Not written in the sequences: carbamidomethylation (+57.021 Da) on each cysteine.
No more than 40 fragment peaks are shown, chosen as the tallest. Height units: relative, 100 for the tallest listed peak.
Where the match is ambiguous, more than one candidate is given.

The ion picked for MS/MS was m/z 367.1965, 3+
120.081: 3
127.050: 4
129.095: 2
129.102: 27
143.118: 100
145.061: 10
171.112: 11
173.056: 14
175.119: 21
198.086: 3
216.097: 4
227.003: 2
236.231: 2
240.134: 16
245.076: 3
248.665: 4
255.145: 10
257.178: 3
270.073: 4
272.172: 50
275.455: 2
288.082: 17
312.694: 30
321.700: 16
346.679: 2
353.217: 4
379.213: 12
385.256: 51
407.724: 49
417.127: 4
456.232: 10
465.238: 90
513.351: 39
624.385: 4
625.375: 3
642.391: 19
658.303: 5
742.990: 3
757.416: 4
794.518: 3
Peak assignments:
* 143.118 = a2
* 145.061 = DG-CO internal
* 171.112 = b2
* 173.056 = DG internal
* 175.119 = y1
* 245.076 = DE internal
* 248.665 = y4-NH3^2
* 255.145 = y2-NH3
* 257.178 = y4^2
* 272.172 = y2
* 288.082 = DGD internal
* 312.694 = y5-H2O^2
* 321.700 = y5^2
* 379.213 = y6^2
* 385.256 = y3
* 407.724 = y7^2
* 417.127 = DGDE internal
* 456.232 = y8-H2O^2
* 465.238 = y8^2
* 513.351 = y4
* 624.385 = y5-H2O
* 642.391 = y5
* 757.416 = y6
Best match: GLDGDEKLPR, 99%
Elemental formula: C46H78N14O17 | Monoisotopic mass: 1098.5669 Da | Mass error: +0.7 ppm | Intensity explained: 86% | Protein: Killer cell lectin-like receptor subfamily G member 2 (KLRG2, A4D1S0) | Residues whose order the peaks leave open: G1-L2

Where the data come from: Sample organism: Homo sapiens. Fragmentation = HCD.